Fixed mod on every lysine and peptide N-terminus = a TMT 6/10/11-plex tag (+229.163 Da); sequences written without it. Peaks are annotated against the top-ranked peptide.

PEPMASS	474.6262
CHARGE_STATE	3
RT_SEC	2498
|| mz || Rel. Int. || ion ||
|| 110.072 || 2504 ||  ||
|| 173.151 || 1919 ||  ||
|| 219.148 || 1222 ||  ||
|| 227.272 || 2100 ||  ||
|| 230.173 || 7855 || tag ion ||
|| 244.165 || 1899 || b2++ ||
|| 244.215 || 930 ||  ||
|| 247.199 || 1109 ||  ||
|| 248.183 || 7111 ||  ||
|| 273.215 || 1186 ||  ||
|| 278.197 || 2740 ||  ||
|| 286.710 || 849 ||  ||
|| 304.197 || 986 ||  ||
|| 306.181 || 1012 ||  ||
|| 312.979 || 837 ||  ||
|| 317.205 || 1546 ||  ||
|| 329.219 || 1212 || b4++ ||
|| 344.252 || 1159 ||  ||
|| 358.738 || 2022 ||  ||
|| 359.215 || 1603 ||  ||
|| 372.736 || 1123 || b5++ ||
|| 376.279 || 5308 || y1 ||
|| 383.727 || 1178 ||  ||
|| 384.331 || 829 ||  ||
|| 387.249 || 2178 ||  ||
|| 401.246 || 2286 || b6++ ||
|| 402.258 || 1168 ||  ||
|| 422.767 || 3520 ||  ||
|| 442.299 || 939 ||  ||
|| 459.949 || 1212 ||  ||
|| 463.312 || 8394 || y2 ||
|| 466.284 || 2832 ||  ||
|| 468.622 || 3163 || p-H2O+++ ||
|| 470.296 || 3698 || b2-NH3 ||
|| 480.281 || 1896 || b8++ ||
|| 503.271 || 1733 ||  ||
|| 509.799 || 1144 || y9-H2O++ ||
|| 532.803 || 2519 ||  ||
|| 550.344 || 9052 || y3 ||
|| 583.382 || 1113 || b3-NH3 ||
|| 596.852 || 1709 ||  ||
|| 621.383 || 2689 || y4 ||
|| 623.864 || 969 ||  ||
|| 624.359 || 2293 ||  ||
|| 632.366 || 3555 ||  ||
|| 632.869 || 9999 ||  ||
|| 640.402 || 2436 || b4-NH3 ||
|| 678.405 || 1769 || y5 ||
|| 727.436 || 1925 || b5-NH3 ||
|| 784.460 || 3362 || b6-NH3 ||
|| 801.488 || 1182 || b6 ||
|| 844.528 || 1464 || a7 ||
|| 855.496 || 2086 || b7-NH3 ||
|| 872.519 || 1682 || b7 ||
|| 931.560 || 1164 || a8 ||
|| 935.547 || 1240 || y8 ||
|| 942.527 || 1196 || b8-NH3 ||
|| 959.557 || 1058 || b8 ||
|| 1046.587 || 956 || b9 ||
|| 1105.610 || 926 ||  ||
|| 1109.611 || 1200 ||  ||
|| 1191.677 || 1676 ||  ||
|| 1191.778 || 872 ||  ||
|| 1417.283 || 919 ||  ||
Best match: RTIGSGASSK
Est. probability: 99%
Modifications: only the fixed ones
Molecular formula: C54[13C]8H110N16[15N]2O19
Calculated monoisotopic mass: 1420.8404 Da
Protein: E3 ubiquitin-protein ligase TRIP12 (TRIP12, Q14669)
Position in protein: 429-438
Measured neutral mass: 1420.857 Da
Cleavage: one end was not made by the enzyme

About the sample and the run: Source species: Homo sapiens. Proteolytic enzyme: trypsin. The spectra come from Orbitrap Exploris 480, and fragmentation was by HCD.